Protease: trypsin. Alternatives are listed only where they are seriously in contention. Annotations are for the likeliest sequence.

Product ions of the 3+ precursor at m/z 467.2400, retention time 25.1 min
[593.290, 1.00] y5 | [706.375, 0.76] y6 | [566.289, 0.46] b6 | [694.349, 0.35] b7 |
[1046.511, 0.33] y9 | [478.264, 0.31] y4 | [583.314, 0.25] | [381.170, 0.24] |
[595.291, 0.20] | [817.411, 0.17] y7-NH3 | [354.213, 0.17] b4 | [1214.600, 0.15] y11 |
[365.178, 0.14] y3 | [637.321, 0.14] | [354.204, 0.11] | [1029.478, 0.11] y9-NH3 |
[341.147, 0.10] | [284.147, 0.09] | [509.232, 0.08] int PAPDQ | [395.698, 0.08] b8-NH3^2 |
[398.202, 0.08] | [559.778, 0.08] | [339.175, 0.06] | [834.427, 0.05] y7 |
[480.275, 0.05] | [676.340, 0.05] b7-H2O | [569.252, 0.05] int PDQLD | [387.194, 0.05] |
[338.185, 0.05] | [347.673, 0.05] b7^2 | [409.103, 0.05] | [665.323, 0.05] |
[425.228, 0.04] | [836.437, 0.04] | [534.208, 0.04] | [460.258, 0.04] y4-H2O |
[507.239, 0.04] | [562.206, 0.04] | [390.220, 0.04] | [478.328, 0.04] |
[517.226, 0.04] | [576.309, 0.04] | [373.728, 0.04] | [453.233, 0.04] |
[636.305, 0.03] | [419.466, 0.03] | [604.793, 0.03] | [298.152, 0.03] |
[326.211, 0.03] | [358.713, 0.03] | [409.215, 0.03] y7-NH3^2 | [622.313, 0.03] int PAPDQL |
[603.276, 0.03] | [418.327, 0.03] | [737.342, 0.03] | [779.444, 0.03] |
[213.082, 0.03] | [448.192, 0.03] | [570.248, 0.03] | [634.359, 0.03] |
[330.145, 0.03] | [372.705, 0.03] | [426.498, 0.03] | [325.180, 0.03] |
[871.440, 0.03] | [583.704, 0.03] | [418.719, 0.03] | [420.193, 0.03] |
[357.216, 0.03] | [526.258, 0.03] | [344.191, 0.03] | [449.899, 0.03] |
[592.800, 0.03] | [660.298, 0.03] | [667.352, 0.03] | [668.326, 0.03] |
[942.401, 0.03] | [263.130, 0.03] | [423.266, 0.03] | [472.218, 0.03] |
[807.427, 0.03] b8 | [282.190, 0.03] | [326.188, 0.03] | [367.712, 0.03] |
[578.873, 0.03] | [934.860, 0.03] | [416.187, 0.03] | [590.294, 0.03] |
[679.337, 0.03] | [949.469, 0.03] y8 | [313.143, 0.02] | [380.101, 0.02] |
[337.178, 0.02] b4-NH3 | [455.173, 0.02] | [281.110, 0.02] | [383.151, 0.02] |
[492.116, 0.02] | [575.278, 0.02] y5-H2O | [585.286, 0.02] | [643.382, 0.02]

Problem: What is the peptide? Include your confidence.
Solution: {"GKPAPDQLDLSMK": 0.99}

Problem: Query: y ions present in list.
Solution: y3, y4, y5, y6, y7, y8, y9 and y11.

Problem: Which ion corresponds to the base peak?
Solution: The peak at m/z 593.290 is the ion y5, which here means the last 5 residues (DLSMK), charge 1+.

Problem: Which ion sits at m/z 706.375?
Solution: The ion y6 gives the peak at m/z 706.375; it corresponds to the last 6 residues (LDLSMK), charge 1+.